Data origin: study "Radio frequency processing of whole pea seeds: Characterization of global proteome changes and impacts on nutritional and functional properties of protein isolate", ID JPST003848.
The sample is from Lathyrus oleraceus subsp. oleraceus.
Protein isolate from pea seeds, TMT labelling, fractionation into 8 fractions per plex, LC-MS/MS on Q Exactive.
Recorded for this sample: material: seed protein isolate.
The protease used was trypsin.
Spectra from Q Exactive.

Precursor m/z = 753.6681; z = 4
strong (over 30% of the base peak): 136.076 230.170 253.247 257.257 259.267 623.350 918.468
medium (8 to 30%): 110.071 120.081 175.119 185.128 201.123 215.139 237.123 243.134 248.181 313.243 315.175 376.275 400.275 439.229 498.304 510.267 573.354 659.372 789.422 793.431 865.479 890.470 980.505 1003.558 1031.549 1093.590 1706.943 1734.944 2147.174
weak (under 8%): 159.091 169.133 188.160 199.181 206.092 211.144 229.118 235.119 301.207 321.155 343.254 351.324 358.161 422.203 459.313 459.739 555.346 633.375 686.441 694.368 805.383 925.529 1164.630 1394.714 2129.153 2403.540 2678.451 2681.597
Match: LLRDYQELMNTK(+229.16)LALDLEIATYR
Posterior probability: 0.99
PTMs: a TMT 6/10/11-plex tag on K12
Monoisotopic mass: 3010.6364 Da
Bonds covered: 14 of 22
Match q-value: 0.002
Taxon: Homo sapiens
Neutral mass: 3010.643 Da
Ions assigned: 230.170 is cleaved tag | 918.468 is b7 | 136.076 is imm(Y) | 623.350 is y5 | 2147.174 is b16 | 865.479 is y7 | 175.119 is y1 | 1031.549 is b8 | 510.267 is y4 | 890.470 is a7 | 1734.944 is b12 | 1093.590 is y9 | 789.422 is b6 | 980.505 is y8 | 1003.558 is a8 | 1706.943 is a12 | 439.229 is y3 | 498.304 is b4 | 573.354 is int. NTK(+229.16) | 2129.153 is b16-H2O | 321.155 is y2-NH3 | 199.181 is a2 | 1164.630 is y10 | 686.441 is int. NTK(+229.16)L | 422.203 is y3-NH3 | 459.739 is b7++ | 555.346 is int. NTK(+229.16)-H2O | 925.529 is y14++ | 358.161 is int. DLE